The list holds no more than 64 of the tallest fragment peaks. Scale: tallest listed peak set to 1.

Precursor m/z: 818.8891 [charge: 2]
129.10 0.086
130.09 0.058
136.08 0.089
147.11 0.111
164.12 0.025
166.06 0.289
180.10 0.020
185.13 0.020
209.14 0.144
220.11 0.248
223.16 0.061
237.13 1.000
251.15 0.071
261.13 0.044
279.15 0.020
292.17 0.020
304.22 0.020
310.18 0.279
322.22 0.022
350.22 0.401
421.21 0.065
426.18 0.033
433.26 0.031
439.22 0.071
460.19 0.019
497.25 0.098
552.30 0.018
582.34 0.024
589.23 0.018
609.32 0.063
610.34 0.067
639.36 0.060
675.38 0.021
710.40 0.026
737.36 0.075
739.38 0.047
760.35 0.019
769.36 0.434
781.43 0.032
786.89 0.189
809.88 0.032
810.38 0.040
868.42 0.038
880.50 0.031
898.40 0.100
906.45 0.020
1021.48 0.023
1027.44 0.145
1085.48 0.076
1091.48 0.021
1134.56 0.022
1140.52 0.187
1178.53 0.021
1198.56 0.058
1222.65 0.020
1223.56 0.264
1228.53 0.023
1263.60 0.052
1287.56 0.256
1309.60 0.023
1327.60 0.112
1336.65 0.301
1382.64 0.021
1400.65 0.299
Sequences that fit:
1. VHIM(+15.99)LEEC(+57.02)GLEYK (confidence 99%)
PTMs: oxidation on M4 and carbamidomethylation on C8; Monoisotopic mass: 1635.7637 Da; Mass error: -0.0 ppm; Backbone bonds with an ion: 11 of 12; Source protein: Glutathione S-transferase (H16_A1090, Q0KCP0); Protein positions: 15-27
Assignments:
129.10,y1-H2O
130.09,y1-NH3
136.08,imm. Y
147.11,y1
209.14,a2
223.16,int(HI-CO)
237.13,b2
251.15,int(HI)
261.13,int(IM(+15.99))
292.17,y2-H2O
310.18,y2
322.22,a3
350.22,b3
421.21,y3-H2O
433.26,b4-CH4SO
439.22,y3
460.19,int(EC(+57.02)GL)
497.25,b4
552.30,y4
582.34,a5
609.32,y5
610.34,b5
675.38,b6-CH4SO
739.38,b6
760.35,y12-H2O^2
769.36,y6
786.89,parent-CH4SO^2
809.88,parent-H2O^2
810.38,parent-NH3^2
868.42,b7
898.40,y7
1021.48,b9-CH4SO
1027.44,y8
1085.48,b9
1134.56,b10-CH4SO
1140.52,y9
1198.56,b10
1223.56,y10-CH4SO
1263.60,b11-CH4SO
1287.56,y10
1309.60,b11-H2O
1327.60,b11
1336.65,y11-CH4SO
1382.64,y11-H2O
1400.65,y11

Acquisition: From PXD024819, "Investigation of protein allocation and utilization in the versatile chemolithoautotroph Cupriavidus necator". This one is from Cupriavidus necator H16. The protein sample was treated with trypsin for digestion. For these measurements the instrument was Q Exactive HF and fragmentation was done by HCD.